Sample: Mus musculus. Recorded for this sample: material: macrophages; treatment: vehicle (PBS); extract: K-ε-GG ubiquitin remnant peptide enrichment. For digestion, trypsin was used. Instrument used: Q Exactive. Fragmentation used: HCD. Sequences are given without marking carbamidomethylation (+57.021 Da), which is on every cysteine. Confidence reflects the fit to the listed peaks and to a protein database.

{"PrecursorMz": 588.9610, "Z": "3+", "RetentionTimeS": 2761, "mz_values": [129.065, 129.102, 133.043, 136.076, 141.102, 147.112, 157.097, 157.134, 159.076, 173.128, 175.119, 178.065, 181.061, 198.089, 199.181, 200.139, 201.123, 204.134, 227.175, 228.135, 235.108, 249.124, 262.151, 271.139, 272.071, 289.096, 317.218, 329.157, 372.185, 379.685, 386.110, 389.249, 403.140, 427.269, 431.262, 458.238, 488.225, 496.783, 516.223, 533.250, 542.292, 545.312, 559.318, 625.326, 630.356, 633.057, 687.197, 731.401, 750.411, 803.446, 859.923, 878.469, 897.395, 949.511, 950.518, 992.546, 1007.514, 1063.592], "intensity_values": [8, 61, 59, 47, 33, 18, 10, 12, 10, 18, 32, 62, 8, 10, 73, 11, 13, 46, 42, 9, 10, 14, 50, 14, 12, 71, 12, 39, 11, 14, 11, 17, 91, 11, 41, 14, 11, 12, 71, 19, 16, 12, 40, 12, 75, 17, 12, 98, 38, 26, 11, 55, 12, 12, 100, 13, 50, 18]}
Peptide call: CQNIK(+114.04)EFTAQNLGK
Confidence: high
Theoretical neutral mass: 1763.8625 Da
Precursor error: -0.7 ppm
Share of listed intensity explained: 52%
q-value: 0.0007
Termini: one end was not made by the enzyme
Stretches of unproven order: C1-Q2
Identified fragments: 129.10 -> y1-18, 133.04 -> a1, 147.11 -> y1, 200.14 -> NI-28 internal, 204.13 -> y2, 228.14 -> NI internal, 249.12 -> FT internal, 272.07 -> b2-17, 289.10 -> b2, 317.22 -> y3, 372.19 -> K(+114.04)E internal, 379.69 -> b5^2, 386.11 -> b3-17, 403.14 -> b3, 431.26 -> y4, 488.23 -> a4, 516.22 -> b4, 542.29 -> y5-17, 559.32 -> y5, 625.33 -> y10^2, 630.36 -> y6, 731.40 -> y7, 878.47 -> y8, 1007.51 -> y9